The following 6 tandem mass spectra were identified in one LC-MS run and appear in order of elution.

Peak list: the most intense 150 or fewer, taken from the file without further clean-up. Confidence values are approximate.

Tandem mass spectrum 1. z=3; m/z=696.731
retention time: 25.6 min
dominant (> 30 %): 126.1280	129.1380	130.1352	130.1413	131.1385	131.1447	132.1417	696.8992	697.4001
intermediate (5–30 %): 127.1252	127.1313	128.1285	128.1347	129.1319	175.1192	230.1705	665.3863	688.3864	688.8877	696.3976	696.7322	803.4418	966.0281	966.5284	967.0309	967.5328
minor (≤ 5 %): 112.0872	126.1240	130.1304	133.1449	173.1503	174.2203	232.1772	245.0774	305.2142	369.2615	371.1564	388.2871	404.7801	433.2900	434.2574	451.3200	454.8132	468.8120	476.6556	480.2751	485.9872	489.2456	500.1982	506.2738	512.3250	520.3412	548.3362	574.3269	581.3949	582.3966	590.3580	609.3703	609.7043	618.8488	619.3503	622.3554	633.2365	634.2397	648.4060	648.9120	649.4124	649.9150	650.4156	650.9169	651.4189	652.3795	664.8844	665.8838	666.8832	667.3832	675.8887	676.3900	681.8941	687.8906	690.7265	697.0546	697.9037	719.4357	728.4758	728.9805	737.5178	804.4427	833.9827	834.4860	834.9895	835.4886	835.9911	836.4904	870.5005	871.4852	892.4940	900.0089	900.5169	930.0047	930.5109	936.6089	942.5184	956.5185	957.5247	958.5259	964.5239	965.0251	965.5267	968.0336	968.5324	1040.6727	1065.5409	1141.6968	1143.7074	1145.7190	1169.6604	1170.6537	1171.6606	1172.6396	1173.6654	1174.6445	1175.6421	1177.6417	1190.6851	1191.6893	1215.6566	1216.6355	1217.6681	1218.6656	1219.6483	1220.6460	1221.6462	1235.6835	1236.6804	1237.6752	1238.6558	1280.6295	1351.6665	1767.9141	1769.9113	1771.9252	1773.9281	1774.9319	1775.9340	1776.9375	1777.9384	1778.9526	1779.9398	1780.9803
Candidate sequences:
1. [TMTpro]-K[TMTpro]AGASK[TMTpro]PSADED (confidence 90%)
Modified residues: a TMTpro tag on the N-terminus, a TMTpro tag on K1 and a TMTpro tag on K6 | Molecular formula: C71[13C]21H153N17[15N]6O30 | Monoisotopic mass: 2087.1680 Da | Explained intensity: 52%
Identified fragments:
126.12 reporter
126.13 reporter
127.13 reporter
127.13 reporter
128.13 reporter
128.13 reporter
129.13 reporter
129.14 reporter
130.13 reporter
130.14 reporter
130.14 reporter
131.14 reporter
131.14 reporter
132.14 reporter
133.14 reporter
245.08 y2-H2O
305.21 tag ion
369.26 b1(2+)
404.78 b2(2+)
433.29 b3(2+)
468.81 b4(2+)
512.33 b5(2+)
633.24 y6
634.24 y6 13C
690.73 prec-H2O(3+)
696.73 prec(3+)
728.48 b6(2+)
728.98 b6(2+) 13C
737.52 b1
936.61 b4
1065.54 y7
1280.63 y10
1351.67 y11

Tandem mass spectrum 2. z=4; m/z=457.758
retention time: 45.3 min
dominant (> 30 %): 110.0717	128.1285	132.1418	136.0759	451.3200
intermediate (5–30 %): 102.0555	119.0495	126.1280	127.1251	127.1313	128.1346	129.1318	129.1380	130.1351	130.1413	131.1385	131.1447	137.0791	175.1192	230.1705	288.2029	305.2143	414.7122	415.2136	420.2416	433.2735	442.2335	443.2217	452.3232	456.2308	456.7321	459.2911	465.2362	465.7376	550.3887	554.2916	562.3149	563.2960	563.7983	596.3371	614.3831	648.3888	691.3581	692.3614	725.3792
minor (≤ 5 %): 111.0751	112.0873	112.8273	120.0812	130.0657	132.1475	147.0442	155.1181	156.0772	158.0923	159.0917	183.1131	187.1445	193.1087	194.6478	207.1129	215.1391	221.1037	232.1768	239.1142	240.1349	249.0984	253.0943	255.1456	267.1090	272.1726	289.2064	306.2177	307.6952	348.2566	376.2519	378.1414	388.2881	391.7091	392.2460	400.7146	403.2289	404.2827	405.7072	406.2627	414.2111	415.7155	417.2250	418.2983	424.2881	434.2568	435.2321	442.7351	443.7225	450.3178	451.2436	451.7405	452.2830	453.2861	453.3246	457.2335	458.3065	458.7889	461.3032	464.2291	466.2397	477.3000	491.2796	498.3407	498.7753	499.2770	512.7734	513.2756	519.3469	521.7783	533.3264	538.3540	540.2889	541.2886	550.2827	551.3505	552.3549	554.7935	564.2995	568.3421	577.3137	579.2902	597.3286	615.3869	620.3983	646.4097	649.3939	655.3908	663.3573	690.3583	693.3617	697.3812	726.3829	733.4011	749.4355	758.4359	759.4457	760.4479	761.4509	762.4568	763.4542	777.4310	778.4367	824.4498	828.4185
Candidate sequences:
1. [TMTpro]-DAAEHTLTAYK[TMTpro] (confidence 99%)
Modified residues: a TMTpro tag on the N-terminus and a TMTpro tag on K11 | Molecular formula: C69[13C]14H132N16[15N]4O25 | Monoisotopic mass: 1827.0024 Da | Explained intensity: 73%
Identified fragments:
102.06 imm(E)
110.07 imm(H)
111.08 imm(H) 13C
126.13 reporter
127.13 reporter
127.13 reporter
128.13 reporter
128.13 reporter
129.13 reporter
129.14 reporter
130.14 reporter
130.14 reporter
131.14 reporter
131.14 reporter
132.14 reporter
132.15 reporter
136.08 imm(Y)
137.08 imm(Y) 13C
187.14 int TL-CO
215.14 int TL
221.10 int HT-H2O
239.11 int HT
249.10 int EH-H2O
267.11 int EH
305.21 tag ion
306.22 tag ion 13C
307.70 y2(2+)
392.25 a1
405.71 b5-H2O(2+)
414.71 b5(2+)
415.21 b5(2+) 13C
415.72 b5(2+) 13C2
420.24 b1
451.32 y1
452.32 y1 13C
453.32 y1 13C2
465.24 b6(2+)
465.74 b6(2+) 13C
466.24 b6(2+) 13C2
491.28 b2
512.77 b7-H2O(2+)
513.28 b7-H2O(2+) 13C
521.78 b7(2+)
562.31 b3
563.30 b8-H2O(2+)
563.80 b8-H2O(2+) 13C
564.30 b8-H2O(2+) 13C2
614.38 y2
615.39 y2 13C
691.36 b4
692.36 b4 13C
693.36 b4 13C2
828.42 b5

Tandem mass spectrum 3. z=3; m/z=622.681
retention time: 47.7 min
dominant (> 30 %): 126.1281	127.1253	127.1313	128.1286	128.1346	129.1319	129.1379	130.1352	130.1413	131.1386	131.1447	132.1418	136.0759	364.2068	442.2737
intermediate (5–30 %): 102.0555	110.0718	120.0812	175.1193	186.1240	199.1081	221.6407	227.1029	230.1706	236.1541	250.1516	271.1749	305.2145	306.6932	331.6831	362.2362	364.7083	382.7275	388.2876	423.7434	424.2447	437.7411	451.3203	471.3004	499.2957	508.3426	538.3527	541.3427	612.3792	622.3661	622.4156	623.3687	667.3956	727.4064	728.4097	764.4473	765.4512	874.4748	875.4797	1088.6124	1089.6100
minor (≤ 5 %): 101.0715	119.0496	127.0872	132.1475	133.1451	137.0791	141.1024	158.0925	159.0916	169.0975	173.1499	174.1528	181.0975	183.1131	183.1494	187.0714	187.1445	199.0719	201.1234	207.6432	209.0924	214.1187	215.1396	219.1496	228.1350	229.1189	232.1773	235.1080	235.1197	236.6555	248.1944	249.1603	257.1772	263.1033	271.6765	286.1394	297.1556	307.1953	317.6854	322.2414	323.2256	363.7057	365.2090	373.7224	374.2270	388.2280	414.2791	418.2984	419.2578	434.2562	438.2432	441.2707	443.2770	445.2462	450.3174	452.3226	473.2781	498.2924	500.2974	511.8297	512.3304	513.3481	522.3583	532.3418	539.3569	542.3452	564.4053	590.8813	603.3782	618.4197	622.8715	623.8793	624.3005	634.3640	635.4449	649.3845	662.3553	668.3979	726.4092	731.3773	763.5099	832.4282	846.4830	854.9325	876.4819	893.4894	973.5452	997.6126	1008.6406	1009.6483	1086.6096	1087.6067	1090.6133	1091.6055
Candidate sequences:
1. [TMTpro]-HVADFVEPESK[TMTpro] (confidence 99%)
Modified residues: a TMTpro tag on the N-terminus and a TMTpro tag on K11 | Molecular formula: C72[13C]14H134N16[15N]4O25 | Monoisotopic mass: 1865.0180 Da | Explained intensity: 76%
Identified fragments:
102.06 imm(E)
110.07 imm(H)
120.08 imm(F)
126.13 reporter
127.13 reporter
127.13 reporter
128.13 reporter
128.13 reporter
129.13 reporter
129.14 reporter
130.14 reporter
130.14 reporter
131.14 reporter
131.14 reporter
132.14 reporter
132.15 reporter
133.15 reporter
187.07 int AD
199.11 int EP-CO
201.12 int VE-CO
209.09 int EP-H2O
221.64 b1(2+)
227.10 int EP
229.12 int VE
235.11 int DF-CO
263.10 int DF
271.17 b2(2+)
271.68 b2(2+) 13C
286.14 int VAD
305.21 tag ion
306.69 b3(2+)
307.20 b3(2+) 13C
364.21 b4(2+)
364.71 b4(2+) 13C
365.21 b4(2+) 13C2
373.72 y4-H2O(2+)
374.23 y4-H2O(2+) 13C
382.73 y4(2+)
414.28 a1
437.74 b5(2+)
438.24 b5(2+) 13C
442.27 b1
443.28 b1 13C
451.32 y1
452.32 y1 13C
513.35 a2
538.35 y2
539.36 y2 13C
541.34 b2
542.35 b2 13C
612.38 b3
649.38 y3-H2O
667.40 y3
668.40 y3 13C
727.41 b4
728.41 b4 13C
764.45 y4
765.45 y4 13C
846.48 a5
874.47 b5
875.48 b5 13C
876.48 b5 13C2
893.49 y5
973.55 b6

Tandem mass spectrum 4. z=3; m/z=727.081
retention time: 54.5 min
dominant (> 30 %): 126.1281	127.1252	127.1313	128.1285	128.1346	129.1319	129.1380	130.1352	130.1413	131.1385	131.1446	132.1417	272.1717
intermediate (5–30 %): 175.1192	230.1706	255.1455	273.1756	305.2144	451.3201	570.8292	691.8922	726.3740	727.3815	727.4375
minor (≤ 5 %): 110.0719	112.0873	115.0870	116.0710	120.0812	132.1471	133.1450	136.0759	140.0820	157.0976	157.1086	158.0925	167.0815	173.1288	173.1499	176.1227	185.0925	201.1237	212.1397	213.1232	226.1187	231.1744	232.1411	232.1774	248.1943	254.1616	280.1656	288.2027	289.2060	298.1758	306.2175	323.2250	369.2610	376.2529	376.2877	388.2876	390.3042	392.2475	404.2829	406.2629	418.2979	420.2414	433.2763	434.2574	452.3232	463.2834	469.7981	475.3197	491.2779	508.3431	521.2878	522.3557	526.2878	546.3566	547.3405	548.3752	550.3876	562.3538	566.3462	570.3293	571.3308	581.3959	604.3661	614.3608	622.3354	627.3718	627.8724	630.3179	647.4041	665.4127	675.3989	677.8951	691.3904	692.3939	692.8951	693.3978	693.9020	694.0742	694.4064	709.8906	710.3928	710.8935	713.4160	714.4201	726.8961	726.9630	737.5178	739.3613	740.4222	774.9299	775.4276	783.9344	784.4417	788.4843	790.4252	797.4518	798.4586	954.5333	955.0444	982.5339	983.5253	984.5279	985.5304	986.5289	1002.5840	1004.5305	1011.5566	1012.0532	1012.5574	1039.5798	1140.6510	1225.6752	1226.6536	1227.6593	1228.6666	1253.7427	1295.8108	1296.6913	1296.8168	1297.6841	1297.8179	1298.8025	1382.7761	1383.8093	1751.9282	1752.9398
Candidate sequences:
1. [TMTpro]-K[TMTpro]SNSDLEPSILDPR (confidence 99%)
Modified residues: a TMTpro tag on the N-terminus and a TMTpro tag on K1 | Molecular formula: C82[13C]14H161N21[15N]4O31 | Monoisotopic mass: 2178.2141 Da | Explained intensity: 82%
Identified fragments:
112.09 imm(R-NH3)
126.13 reporter
127.13 reporter
127.13 reporter
128.13 reporter
128.13 reporter
129.13 reporter
129.14 reporter
130.14 reporter
130.14 reporter
131.14 reporter
131.14 reporter
132.14 reporter
132.15 reporter
133.15 reporter
157.10 int PS-CO
157.11 y1-H2O
158.09 y1-NH3
167.08 int PS-H2O
173.13 int SI-CO
175.12 y1
176.12 y1 13C
185.09 int PS
201.12 int SI
254.16 y2-H2O
255.15 y2-NH3
272.17 y2
273.18 y2 13C
280.17 int PSI-H2O
298.18 int PSI
305.21 tag ion
306.22 tag ion 13C
369.26 b1(2+)
469.80 b3(2+)
526.29 int PSILD
570.83 b5(2+)
571.33 b5(2+) 13C
627.37 b6(2+)
627.87 b6(2+) 13C
691.89 b7(2+)
692.39 b7(2+) 13C
692.90 b7(2+) 13C2
693.40 b7(2+) 13C3
737.52 b1
740.42 b8(2+)
774.93 b9-H2O(2+)
775.43 b9-H2O(2+) 13C
783.93 b9(2+)
784.44 b9(2+) 13C
797.45 y7
798.46 y7 13C
954.53 b12(2+)
1039.58 y9
1140.65 b5
1253.74 b6
1382.78 b7

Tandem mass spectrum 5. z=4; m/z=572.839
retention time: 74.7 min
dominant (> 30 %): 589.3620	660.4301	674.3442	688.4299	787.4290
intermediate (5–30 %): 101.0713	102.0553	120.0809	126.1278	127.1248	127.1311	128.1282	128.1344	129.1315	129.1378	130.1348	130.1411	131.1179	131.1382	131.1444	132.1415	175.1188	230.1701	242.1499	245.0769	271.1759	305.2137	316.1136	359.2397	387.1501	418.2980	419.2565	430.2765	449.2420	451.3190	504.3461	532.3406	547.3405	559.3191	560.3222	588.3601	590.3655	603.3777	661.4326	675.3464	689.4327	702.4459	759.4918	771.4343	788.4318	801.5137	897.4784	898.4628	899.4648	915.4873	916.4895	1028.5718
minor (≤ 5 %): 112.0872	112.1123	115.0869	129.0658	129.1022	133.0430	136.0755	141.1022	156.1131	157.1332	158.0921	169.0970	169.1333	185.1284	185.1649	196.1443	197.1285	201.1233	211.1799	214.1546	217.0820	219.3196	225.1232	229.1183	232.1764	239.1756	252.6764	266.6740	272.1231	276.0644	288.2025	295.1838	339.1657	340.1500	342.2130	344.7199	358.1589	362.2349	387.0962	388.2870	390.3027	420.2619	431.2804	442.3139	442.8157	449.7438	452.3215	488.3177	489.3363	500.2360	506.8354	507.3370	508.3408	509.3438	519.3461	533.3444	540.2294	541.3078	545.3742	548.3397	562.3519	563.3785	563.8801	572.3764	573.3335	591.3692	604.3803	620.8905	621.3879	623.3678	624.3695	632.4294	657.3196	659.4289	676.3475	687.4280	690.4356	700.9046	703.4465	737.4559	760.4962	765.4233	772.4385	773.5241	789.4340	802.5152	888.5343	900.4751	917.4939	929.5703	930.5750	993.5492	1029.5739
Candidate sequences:
1. [TMTpro]-LEIVEC[Carbamidomethyl]DLEK[TMTpro]K[TMTpro] (confidence 90%)
Modified residues: a TMTpro tag on the N-terminus, carbamidomethylation on C6, a TMTpro tag on K10 and a TMTpro tag on K11 | Molecular formula: C83[13C]21H177N17[15N]6O30S | Monoisotopic mass: 2287.3279 Da | Explained intensity: 31%
Identified fragments:
102.06 imm(E)
126.13 reporter
127.12 reporter
127.13 reporter
128.13 reporter
128.13 reporter
129.13 reporter
129.14 reporter
130.13 reporter
130.14 reporter
131.14 reporter
131.14 reporter
132.14 reporter
133.04 imm(C(cam))
305.21 tag ion
390.30 a1
418.30 b1
442.31 y2(2+)
442.82 y2(2+) 13C
451.32 y1
452.32 y1 13C
506.84 y3(2+)
507.34 y3(2+) 13C
519.35 a2
547.34 b2
548.34 b2 13C
563.38 y4(2+)
563.88 y4(2+) 13C
620.89 y5(2+)
621.39 y5(2+) 13C
632.43 a3
660.43 b3
661.43 b3 13C
700.90 y6(2+)
759.49 b4
760.50 b4 13C
765.42 y7(2+)
888.53 b5
Probable second peptide in the scan: [TMTpro]-GGIGVIQIDEAALR [z=3] - y1 175.12, y2 288.20, y3 359.24, b2 419.26, y4 430.28, b3 532.34, y5 559.32, b4 589.36, y6 674.34, b5 688.43, y7 787.43, b6 801.51, y8 915.49, b7 929.57, y9 1028.57

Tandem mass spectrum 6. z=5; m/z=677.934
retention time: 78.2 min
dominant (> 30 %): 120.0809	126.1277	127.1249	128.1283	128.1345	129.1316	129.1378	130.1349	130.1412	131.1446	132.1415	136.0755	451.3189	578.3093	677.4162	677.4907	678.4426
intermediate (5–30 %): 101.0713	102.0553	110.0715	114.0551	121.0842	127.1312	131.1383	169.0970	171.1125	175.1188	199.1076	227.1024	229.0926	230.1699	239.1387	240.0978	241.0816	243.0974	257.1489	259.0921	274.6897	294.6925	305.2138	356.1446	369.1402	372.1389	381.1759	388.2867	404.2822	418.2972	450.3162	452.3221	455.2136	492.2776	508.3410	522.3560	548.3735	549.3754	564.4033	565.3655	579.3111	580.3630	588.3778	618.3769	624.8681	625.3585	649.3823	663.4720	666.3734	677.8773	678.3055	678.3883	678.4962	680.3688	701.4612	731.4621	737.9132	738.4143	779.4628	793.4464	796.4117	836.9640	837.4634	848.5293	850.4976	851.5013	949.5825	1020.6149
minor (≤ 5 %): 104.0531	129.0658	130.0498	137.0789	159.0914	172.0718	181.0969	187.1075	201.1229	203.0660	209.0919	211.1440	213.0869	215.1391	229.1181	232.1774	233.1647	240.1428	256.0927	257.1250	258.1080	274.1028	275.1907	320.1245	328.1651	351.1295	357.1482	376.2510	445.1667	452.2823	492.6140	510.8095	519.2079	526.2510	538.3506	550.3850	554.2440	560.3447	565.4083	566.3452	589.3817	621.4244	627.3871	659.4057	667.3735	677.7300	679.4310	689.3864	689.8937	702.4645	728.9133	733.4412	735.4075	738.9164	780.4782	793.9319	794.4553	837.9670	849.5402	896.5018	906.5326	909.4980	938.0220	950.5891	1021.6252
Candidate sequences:
1. [Acetyl]-AEEQQNSDQSNGGNVIPTPEEVATFLHK[TMTpro] (confidence 99%)
Modified residues: acetylation on the N-terminus and a TMTpro tag on K28 | Molecular formula: C138[13C]7H226N38[15N]2O53 | Monoisotopic mass: 3384.6394 Da | Explained intensity: 54%
Identified fragments:
101.07 imm(Q)
102.06 imm(E)
110.07 imm(H)
114.06 b1
120.08 imm(F)
121.08 imm(F) 13C
126.13 reporter
127.12 reporter
127.13 reporter
128.13 reporter
128.13 reporter
129.13 reporter
129.14 reporter
130.13 reporter
130.14 reporter
131.14 reporter
131.14 reporter
132.14 reporter
229.09 int NGG
243.10 b2
294.69 y2(2+)
305.21 tag ion
356.14 int PEE
357.15 int PEE 13C
372.14 b3
445.17 int QNSD
451.32 y1
452.32 y1 13C
455.21 int PEEV
492.28 y10(3+)
492.61 y10(3+) 13C
510.81 y6(2+)
526.25 int PEEVA
554.24 int PTPEE
560.34 y7(2+)
588.38 y2
589.38 y2 13C
624.87 y8(2+)
689.39 y9(2+)
689.89 y9(2+) 13C
701.46 y3
702.46 y3 13C
728.91 y10-H2O(2+)
737.91 y10(2+)
738.41 y10(2+) 13C
738.92 y10(2+) 13C2
836.96 y12(2+)
837.46 y12(2+) 13C
837.97 y12(2+) 13C2
848.53 y4
849.54 y4 13C
949.58 y5
950.59 y5 13C
1020.61 y6
1021.63 y6 13C
Probable second peptide in the scan: [TMTpro]-VFDLAPEEYVLK[TMTpro] [z=3] - y2 564.40, y3 663.47, b3 666.37, b4 779.46, b5 850.50

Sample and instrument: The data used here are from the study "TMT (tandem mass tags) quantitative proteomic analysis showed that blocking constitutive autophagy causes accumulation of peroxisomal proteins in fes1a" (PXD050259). Species of origin: Arabidopsis thaliana. The sample: material: seedlings; medium: MS solid medium. Digestion protease: trypsin. The instrument was Q Exactive HF, and the fragmentation method was HCD.